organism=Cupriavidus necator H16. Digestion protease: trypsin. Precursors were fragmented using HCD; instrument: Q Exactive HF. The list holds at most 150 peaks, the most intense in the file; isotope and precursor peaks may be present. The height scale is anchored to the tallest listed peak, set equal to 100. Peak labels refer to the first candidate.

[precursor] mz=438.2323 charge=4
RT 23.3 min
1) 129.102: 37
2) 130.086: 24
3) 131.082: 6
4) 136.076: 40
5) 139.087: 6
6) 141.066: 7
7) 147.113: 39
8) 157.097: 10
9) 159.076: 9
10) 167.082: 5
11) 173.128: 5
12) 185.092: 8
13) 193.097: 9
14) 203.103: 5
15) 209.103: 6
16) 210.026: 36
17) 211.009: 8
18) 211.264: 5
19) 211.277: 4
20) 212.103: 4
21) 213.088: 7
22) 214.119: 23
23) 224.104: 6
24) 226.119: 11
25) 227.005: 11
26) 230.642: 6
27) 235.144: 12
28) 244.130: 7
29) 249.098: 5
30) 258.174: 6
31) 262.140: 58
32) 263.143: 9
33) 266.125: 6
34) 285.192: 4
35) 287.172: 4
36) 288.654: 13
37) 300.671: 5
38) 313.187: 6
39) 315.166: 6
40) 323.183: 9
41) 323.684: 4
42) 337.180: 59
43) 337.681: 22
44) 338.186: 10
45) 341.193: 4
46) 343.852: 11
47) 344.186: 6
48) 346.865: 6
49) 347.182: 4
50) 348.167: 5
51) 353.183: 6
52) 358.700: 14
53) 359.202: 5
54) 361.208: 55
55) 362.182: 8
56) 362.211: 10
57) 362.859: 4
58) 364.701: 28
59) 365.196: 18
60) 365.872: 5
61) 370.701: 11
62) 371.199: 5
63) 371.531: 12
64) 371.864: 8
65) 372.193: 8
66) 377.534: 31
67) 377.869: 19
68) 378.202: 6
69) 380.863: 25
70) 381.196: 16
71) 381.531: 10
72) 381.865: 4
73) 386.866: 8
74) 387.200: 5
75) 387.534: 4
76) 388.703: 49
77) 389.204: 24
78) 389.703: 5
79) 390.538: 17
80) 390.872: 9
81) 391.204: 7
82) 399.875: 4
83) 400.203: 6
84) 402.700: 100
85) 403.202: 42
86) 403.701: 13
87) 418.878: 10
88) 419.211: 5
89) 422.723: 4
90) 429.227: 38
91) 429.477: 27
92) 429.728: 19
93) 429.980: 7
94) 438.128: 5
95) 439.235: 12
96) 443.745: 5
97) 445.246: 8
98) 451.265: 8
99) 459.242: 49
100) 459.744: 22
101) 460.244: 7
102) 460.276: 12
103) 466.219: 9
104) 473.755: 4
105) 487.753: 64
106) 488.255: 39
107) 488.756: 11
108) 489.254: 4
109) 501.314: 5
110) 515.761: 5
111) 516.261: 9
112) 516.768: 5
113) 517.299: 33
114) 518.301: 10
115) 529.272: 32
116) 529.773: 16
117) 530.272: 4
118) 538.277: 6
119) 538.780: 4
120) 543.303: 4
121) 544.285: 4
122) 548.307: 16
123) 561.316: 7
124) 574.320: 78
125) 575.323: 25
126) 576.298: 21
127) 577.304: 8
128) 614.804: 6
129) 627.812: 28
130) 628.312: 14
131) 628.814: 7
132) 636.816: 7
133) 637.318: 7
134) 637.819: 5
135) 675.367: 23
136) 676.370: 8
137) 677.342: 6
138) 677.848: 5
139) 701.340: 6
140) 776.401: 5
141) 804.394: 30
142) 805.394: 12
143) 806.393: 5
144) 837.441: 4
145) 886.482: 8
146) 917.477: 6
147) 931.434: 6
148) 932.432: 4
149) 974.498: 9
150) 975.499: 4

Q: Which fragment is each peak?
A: y1 +K = 147.113, y2 +D = 262.140, y3 +V = 361.208, y4 +V = 460.276, y4^2 = 230.642, y5 +G = 517.299, y6 +G = 574.320, y7 +T = 675.367, y14^4 = 347.182, b2 +HA = 209.103, b5 +RPN = 576.298, b5^2 = 288.654, b6^2 +P = 337.180, b7 +M = 804.394, b7^2 = 402.700, b8 +L = 917.477, b8^2 = 459.242, b9 +G = 974.498, b9^2 = 487.753, b10^2 +T = 538.277, y1-18 = 129.102, y1-17 = 130.086, y2-18 = 244.130, b10-18^2 = 529.272, b13-18^2 = 636.816, a5 = 548.307, a7 = 776.401, GT-28 internal = 131.082, GT-18 internal = 141.066, GV internal = 157.097, GT internal = 159.076, TT-18 internal = 185.092, TT internal = 203.103, PN internal = 212.103, GGV internal = 214.119, GGVV internal = 313.187, TGGV internal = 315.166, MLGT internal = 403.202, y2 M+1 = 263.143, b6^2 M+1 = 337.681, b6^2 M+2 = 338.186, y3 M+1 = 362.211, b8^2 M+1 = 459.744, b8^2 M+2 = 460.244, b9^2 M+1 = 488.255, b9^2 M+2 = 488.756, b9^2 M+3 = 489.254, y5 M+1 = 518.301, b10-18^2 M+1 = 529.773, b10-18^2 M+2 = 530.272, b10^2 M+1 = 538.780, y6 M+1 = 575.323, b5 M+1 = 577.304, b13-18^2 M+1 = 637.318, b13-18^2 M+2 = 637.819, y7 M+1 = 676.370, b7 M+1 = 805.394, b7 M+2 = 806.393, b9 M+1 = 975.499

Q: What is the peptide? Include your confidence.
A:
* HARPNPMLGTTGGVVDK: 99%
Likely interfering peptide: QHVPVYVTENM(+15.99)VGHK, 4+, precursor 439.22. Ions: b2 = 266.125, y3 = 341.193, b3 = 365.196, b5 = 561.316, y6 = 701.340, y8 = 931.434